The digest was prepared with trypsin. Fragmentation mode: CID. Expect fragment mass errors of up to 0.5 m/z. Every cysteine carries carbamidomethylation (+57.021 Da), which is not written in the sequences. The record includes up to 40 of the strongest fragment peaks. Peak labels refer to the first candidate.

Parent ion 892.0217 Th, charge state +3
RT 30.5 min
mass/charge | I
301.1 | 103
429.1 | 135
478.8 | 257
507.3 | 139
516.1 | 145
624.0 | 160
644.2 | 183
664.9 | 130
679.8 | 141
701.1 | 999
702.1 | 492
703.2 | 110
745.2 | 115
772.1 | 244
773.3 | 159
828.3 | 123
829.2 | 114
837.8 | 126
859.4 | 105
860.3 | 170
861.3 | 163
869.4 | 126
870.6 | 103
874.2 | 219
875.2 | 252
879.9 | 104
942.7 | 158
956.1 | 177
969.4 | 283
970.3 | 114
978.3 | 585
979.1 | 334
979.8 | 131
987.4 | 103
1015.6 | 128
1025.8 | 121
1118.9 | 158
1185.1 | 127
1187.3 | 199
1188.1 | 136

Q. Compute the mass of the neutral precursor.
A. 2673.043 Da. Working: subtract the proton mass 1.00728 from the m/z, then multiply by 3.

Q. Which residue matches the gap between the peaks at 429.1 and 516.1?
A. That is a gap of 87.0, so it matches serine (S) (residue mass 87.0).

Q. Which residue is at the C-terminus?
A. Residue: lysine (K).

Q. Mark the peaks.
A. y3 +GPK (301.1), y5 +GA (429.1), y6 +S (516.1), y8 +GA (644.2), y9 +G (701.1), y10 +A (772.1), y11 +S (859.4), y12 +P (956.1), y12++ (478.8), y13++ +G (507.3), y16++ +DDD (679.8), y17++ +M (745.2), y20++ +GGA (837.8), y24++ (1025.8), y27++ +GGA (1118.9), b6 (624.0), b13 (1185.1), b21++ (987.4), b22++ +G (1015.6), b27++ (1187.3), b20-H2O++ (942.7), b21-H2O++ (978.3), y9 isotope (702.1)

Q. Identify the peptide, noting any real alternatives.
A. M[+15.9949]YQGGAGGDM[+15.9949]GGAMDDDGPSAGGASGAGPK
ID confidence: highly likely

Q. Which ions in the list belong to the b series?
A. b6, b13, b21, b22 and b27.